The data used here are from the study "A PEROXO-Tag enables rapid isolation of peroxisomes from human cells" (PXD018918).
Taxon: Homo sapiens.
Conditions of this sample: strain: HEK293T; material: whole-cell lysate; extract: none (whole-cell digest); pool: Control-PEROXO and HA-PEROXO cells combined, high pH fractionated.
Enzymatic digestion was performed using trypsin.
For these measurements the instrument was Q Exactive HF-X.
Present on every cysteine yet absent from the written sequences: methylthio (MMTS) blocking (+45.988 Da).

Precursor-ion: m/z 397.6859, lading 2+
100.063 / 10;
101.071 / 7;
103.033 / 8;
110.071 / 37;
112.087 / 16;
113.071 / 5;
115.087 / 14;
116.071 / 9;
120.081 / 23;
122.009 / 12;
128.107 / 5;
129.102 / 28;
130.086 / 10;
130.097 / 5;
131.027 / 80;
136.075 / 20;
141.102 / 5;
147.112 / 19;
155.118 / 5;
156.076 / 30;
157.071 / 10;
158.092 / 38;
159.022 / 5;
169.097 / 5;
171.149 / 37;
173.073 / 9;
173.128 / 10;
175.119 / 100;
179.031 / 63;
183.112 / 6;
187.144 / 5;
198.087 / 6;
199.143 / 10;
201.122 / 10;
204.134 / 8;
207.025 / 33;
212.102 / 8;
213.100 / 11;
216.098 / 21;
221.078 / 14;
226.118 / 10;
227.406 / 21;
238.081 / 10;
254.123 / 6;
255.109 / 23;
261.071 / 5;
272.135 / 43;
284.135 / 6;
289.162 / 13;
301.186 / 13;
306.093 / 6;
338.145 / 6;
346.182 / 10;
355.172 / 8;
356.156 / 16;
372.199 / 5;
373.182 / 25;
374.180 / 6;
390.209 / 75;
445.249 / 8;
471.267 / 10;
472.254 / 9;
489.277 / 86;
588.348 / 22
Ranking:
#1 GCVVTNR: high
Modifications: only the fixed ones
Molecular formula: C30H55N11O10S2
Theoretical neutral mass: 793.3575 Da
Precursor error: -0.3 ppm
Matched intensity: 54%
Bond coverage: 5 of 6
From protein: SERPINE1 mRNA-binding protein 1 (SERBP1, Q8NC51)
Protein positions: 10-16
Observed mass: 793.357 Da
Stretches of unproven order: G1-C2
Fragment assignments:
* 112.087 = imm. R-NH3
* 158.092 = y1-NH3
* 171.149 = int(VV-CO)
* 173.128 = int(VT-CO)
* 175.119 = y1
* 179.031 = a2
* 183.112 = int(VT-H2O)
* 198.087 = int(TN-H2O)
* 199.143 = int(VV)
* 201.122 = int(VT)
* 207.025 = b2
* 216.098 = int(TN)
* 272.135 = y2-NH3
* 289.162 = y2
* 306.093 = b3
* 372.199 = y3-H2O
* 373.182 = y3-NH3
* 390.209 = y3
* 471.267 = y4-H2O
* 472.254 = y4-NH3
* 489.277 = y4
* 588.348 = y5